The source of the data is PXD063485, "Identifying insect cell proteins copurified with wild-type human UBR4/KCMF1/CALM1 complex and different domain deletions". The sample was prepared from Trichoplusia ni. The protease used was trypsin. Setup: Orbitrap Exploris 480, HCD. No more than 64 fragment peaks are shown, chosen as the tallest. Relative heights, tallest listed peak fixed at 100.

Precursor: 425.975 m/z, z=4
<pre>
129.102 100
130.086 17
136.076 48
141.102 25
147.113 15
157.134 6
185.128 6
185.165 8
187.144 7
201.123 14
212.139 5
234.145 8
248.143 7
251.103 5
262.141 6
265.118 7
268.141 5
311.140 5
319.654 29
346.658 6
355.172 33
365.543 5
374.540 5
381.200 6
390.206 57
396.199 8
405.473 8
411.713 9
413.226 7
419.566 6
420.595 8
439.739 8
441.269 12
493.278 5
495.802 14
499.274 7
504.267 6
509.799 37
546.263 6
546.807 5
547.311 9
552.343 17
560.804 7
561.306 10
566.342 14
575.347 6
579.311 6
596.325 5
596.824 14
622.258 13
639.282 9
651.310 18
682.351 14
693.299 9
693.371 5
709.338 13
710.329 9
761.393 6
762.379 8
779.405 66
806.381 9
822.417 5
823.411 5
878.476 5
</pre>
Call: [-17.0265]-QRAGQDALVPYRESK [99%]
Mods: cyclisation to pyroglutamate on the N-terminus
Formula: C73H117N23O24
Intensity explained: 51%
Bonds covered: 8 of 14
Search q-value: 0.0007
Organism: Trichoplusia ni
Order not fixed by the main ion series: Q1-R2, A3-G4, Q5-D6, A7-L8, Y11-E13
Peaks accounted for:
- 129.10: y1-H2O
- 130.09: y1-NH3
- 136.08: immonium Y
- 147.11: y1
- 234.15: y2
- 268.14: b2
- 311.14: b6-H2O 2+
- 346.66: b7-H2O 2+
- 381.20: y6-H2O 2+
- 390.21: y6 2+
- 396.20: b4
- 413.23: int(RAGQ)
- 439.74: y7 2+
- 546.26: int(PYRE)
- 622.26: b6-NH3
- 639.28: b6
- 682.35: y5
- 693.30: b7-NH3
- 761.39: y6-H2O
- 762.38: y6-NH3
- 779.41: y6
- 806.38: b8-NH3
- 823.41: b8
- 878.48: y7